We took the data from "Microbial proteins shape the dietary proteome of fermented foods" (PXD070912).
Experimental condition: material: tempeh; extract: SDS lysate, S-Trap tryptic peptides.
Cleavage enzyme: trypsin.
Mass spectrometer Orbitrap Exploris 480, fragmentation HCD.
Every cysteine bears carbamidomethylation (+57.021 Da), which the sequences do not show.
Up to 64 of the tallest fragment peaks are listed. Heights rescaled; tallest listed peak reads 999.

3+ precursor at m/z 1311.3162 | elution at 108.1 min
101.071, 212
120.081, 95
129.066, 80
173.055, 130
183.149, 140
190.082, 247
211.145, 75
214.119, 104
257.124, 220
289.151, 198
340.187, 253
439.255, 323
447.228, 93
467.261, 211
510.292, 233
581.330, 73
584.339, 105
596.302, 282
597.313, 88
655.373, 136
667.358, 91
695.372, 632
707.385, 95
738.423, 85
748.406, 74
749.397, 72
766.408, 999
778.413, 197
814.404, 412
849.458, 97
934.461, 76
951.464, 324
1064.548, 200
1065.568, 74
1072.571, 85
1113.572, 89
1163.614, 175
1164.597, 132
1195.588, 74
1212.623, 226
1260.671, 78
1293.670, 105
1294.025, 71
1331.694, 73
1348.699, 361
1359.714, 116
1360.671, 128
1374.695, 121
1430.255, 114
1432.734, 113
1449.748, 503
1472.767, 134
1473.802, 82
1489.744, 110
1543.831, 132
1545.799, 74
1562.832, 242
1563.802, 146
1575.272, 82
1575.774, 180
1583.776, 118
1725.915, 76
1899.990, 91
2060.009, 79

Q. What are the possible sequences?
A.
  AGQPIEVAPSYVFLASNQCSSYITGQVLHPNGGTVVNG - very high

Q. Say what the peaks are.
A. 101.071 -> a2, 120.081 -> imm(F), 129.066 -> b2, 173.055 -> y2-NH3, 183.149 -> int PI-CO, 190.082 -> y2, 211.145 -> int PI, 214.119 -> int VN, 257.124 -> b3, 289.151 -> y3, 340.187 -> int PIE, 439.255 -> int PIEV, 447.228 -> int PSYV, 467.261 -> b5, 510.292 -> int PIEVA, 596.302 -> b6, 695.372 -> b7, 748.406 -> b8-H2O, 749.397 -> b8-NH3, 766.408 -> b8, 814.404 -> y9, 951.464 -> y10, 1064.548 -> y11, 1113.572 -> b11, 1163.614 -> y12, 1195.588 -> b12-NH3, 1212.623 -> b12, 1331.694 -> y14-NH3, 1348.699 -> y14, 1359.714 -> b13, 1360.671 -> y26++, 1432.734 -> y15-NH3, 1449.748 -> y15, 1472.767 -> b14, 1543.831 -> b15, 1545.799 -> y16-NH3, 1562.832 -> y16, 1575.272 -> y30-NH3++, 1575.774 -> y30-NH3++ 13C, 1583.776 -> y30++, 1725.915 -> y17, 1899.990 -> y19, 2060.009 -> y20

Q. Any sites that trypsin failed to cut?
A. Missed cleavages: none.